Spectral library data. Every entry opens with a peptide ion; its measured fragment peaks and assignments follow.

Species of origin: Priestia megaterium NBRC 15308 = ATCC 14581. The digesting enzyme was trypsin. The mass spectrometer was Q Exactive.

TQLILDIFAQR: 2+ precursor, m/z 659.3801
100.076	2	?
101.071	5	imm. Q
102.055	3	?
103.054	2	?
107.803	1	?
116.070	2	?
119.082	35	?
120.081	11	imm. F
129.066	3	?
129.102	18	?
130.086	8	?
136.076	7	?
141.102	5	?
143.118	31	?
147.113	10	?
158.092	3	y1-NH3
159.092	2	?
167.081	2	?
169.061	3	?
169.097	5	?
171.113	8	?
175.119	11	y1
178.050	5	?
185.164	4	?
186.087	3	?
187.108	3	?
195.076	23	?
197.128	2	?
199.181	9	LI-CO internal
200.138	2	?
201.123	6	LD-CO internal
212.103	11	b2-H2O
213.086	4	b2-NH3
213.160	2	?
218.150	4	?
222.123	3	?
227.175	4	LI internal
228.134	2	?
229.119	3	LD internal
230.113	100	b2
240.134	6	?
281.160	2	?
283.139	2	?
286.150	4	y2-NH3
298.173	5	?
315.202	19	a3
325.187	4	b3-H2O
326.171	2	b3-NH3
340.160	2	?
342.200	2	ILD internal
343.197	27	b3
357.186	2	y3-NH3
371.226	2	?
374.214	3	y3
376.188	3	DIF internal
386.238	4	?
485.310	3	?
504.259	2	y4-NH3
521.283	10	y4
634.366	26	y5
749.393	13	y6
862.477	17	y7
975.557	8	y8
1088.641	6	y9
Confidence: 0.99

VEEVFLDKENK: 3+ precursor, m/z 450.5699
102.055	20	imm. E
103.054	5	?
112.087	5	?
115.087	4	?
120.081	100	imm. F
129.066	3	?
129.102	46	y1-H2O
130.086	11	y1-NH3
136.076	5	?
138.091	5	?
147.113	14	y1
156.101	7	?
175.119	14	?
183.113	31	?
185.164	5	?
195.076	8	?
201.123	85	a2
209.091	6	?
211.107	5	b2-H2O
213.087	5	?
219.149	10	VF-CO internal
226.118	19	?
229.118	26	b2
231.097	13	EE-CO internal
233.164	16	?
240.134	4	?
241.081	16	EE-H2O internal
244.129	17	y2-NH3
247.144	6	VF internal
249.123	5	?
259.092	18	EE internal
261.156	27	y2
277.117	5	?
288.202	8	?
302.111	4	?
312.155	9	?
319.137	7	?
336.151	6	?
337.147	42	?
340.150	10	b3-H2O
344.168	9	?
355.162	7	?
358.163	7	b3
364.026	6	?
372.187	12	y3-H2O
373.171	9	y3-NH3
376.186	10	EVF internal
390.198	12	y3
415.196	4	?
432.216	3	?
468.245	4	?
486.258	6	LDKE internal
487.217	4	DKEN internal
488.203	4	?
500.282	6	y4-H2O
504.283	3	FLDK internal
518.293	17	y4
615.312	7	y5-H2O
616.297	9	y5-NH3
633.320	28	y5
689.397	3	?
729.377	4	y6-NH3
746.403	17	y6
893.471	27	y7
Confidence: 0.99